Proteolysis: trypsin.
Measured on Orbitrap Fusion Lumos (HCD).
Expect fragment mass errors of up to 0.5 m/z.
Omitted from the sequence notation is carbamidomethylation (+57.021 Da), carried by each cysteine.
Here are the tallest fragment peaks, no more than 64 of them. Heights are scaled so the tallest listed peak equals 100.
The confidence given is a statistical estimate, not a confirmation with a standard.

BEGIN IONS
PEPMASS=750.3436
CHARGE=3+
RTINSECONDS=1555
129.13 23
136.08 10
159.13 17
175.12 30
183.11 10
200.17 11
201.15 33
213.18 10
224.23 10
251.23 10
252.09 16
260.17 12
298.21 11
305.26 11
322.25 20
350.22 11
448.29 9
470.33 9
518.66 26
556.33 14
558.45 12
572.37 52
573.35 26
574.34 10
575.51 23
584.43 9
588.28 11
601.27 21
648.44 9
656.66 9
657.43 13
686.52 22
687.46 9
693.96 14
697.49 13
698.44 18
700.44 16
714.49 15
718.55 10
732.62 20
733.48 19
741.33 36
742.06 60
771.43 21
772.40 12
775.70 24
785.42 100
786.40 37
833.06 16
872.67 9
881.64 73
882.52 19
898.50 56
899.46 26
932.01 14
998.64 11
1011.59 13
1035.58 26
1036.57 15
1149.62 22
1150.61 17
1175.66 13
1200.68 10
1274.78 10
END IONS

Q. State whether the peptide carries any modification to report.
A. No modification to report.

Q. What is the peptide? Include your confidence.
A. EVSATPDYGESDQVAKPQGDR
Confidence in the match: 90%

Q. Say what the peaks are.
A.
- imm(Y), 136.08
- y1+, 175.12
- a2+, 201.15
- b3-H2O+, 298.21
- b5-H2O+, 470.33
- y5+, 572.37
- y5+ iso1, 573.35
- y16+++, 588.28
- y11++, 601.27
- y13++, 693.96
- y6+ or b7+, 700.44
- y7+, 771.43
- y7+ iso1, 772.40
- y14++ or b15++, 775.70
- y15++, 833.06
- y16++, 881.64
- y17++, 932.01
- y9+, 998.64
- y11+, 1200.68

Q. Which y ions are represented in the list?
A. y1, y5, y7, y9, y11, y13, y15, y16 and y17.

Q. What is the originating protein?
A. LIM zinc-binding domain-containing protein (A0A913YTC3), residues 8 to 28.

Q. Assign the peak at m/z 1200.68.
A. The signal at m/z 1200.68 corresponds to y11+, namely the last 11 residues (SDQVAKPQGDR), charge 1+.

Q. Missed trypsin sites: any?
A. No.